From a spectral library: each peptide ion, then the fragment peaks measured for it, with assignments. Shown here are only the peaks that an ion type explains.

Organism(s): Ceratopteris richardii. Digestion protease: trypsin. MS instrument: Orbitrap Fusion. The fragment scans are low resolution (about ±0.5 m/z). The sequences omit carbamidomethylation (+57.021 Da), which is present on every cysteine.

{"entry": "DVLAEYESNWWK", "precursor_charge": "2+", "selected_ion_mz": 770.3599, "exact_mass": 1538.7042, "mz": [571.6, 633.4, 663.7, 691.2, 820.5, 1012.4, 1013.4, 1141.5, 1142.5, 1212.6, 1393.8], "intensity": [0.288, 0.491, 0.496, 0.319, 0.526, 0.669, 0.524, 0.389, 0.308, 1.000, 0.413], "ann": ["y8++", "y4", "y10++", "b6", "b7", "y7", "y7 iso1", "y8", "y8 iso1", "y9", "b11"]}
Confidence: 99%

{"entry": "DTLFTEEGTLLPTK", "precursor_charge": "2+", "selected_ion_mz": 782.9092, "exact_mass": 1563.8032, "mz": [312.2, 345.2, 458.3, 477.2, 571.4, 675.1, 707.3, 729.5, 730.4, 774.0, 858.5, 987.4, 1070.5, 1088.6, 1089.5, 1090.5, 1107.5, 1108.5, 1202.5, 1203.5, 1220.6, 1221.6, 1235.6, 1236.6], "intensity": [0.094, 0.693, 0.537, 0.093, 0.075, 0.128, 0.076, 0.228, 0.071, 0.245, 0.162, 0.116, 0.133, 0.328, 0.543, 0.182, 0.411, 0.134, 0.414, 0.235, 1.000, 0.482, 0.136, 0.086], "ann": ["b3-H2O", "y3", "y4", "b4", "y5", "y12++", "b6", "y7", "y7 iso1", "precursor-H2O++", "y8", "y9", "y10-H2O", "y10", "b10-H2O", "b10-H2O iso1", "b10", "b10 iso1", "b11-H2O", "b11-H2O iso1", "b11", "b11 iso1", "y11", "y11 iso1"]}
Confidence: 99%

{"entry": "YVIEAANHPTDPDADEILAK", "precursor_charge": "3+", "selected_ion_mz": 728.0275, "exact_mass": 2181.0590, "mz": [235.1, 263.1, 331.2, 486.4, 606.5, 640.9, 688.5, 768.6, 804.2, 839.5, 904.1, 960.7, 971.4], "intensity": [0.080, 0.074, 0.054, 0.042, 0.034, 0.142, 0.043, 0.056, 0.169, 0.285, 0.358, 1.000, 0.056], "ann": ["a2", "b2", "y3", "y9++", "b11++", "y18+++", "y6", "y14++", "y15++", "y16++", "y17++", "y18++", "y9"]}
Confidence: 99%

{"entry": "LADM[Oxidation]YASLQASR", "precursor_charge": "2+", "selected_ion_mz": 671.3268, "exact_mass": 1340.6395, "mz": [333.2, 461.2, 579.5, 592.2, 610.3, 661.5, 662.4, 732.3, 733.5, 881.4, 895.5, 1009.5, 1080.5, 1157.5], "intensity": [0.336, 0.725, 0.249, 0.727, 0.566, 0.996, 1.000, 0.944, 0.373, 0.337, 0.268, 0.254, 0.243, 0.370], "ann": ["y3", "y4", "y10++", "b5-H2O", "b5", "y6", "precursor-H2O++", "y7", "y7 iso1", "b8", "y8", "b9", "b10", "y10"]}
Confidence: 99%